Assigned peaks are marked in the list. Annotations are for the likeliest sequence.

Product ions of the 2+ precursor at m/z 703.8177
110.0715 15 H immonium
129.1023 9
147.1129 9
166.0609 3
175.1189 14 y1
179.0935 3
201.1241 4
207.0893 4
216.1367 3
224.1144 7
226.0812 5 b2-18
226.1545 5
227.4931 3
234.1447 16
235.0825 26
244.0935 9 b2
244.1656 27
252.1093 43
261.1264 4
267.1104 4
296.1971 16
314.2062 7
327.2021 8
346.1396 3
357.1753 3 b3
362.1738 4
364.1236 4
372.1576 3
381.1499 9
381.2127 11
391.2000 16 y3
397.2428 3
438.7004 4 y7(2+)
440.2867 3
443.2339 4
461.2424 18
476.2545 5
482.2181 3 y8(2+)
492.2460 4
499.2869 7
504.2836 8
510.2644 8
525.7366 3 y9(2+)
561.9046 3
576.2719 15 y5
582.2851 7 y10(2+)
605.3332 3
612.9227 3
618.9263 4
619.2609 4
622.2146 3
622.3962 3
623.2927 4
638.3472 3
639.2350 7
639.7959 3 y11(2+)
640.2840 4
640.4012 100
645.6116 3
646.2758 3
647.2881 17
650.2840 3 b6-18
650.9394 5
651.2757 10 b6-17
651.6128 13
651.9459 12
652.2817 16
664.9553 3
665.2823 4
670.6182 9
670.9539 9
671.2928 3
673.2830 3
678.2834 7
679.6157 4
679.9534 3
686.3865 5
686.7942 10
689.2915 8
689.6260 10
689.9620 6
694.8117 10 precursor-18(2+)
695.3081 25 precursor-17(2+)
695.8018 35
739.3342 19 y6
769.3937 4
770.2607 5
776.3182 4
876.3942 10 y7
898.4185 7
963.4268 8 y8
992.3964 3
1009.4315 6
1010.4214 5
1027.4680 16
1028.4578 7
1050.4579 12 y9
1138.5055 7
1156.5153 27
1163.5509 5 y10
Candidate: QDLSSHYGQTDR
Confidence in the match: 99%
Modified residues: none; Molecular formula: C57H87N19O23; Error: -1.0 ppm; Intensity explained: 22%; Bond coverage: 9 of 11; Species: Bos taurus

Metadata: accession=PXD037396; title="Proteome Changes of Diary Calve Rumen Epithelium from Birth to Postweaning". The sample under study is from Bos taurus. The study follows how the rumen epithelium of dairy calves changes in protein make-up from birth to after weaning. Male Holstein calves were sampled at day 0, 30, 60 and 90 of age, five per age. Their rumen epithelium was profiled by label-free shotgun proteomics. Enzyme: trypsin. For these measurements the instrument was Q Exactive HF and fragmentation was done by HCD.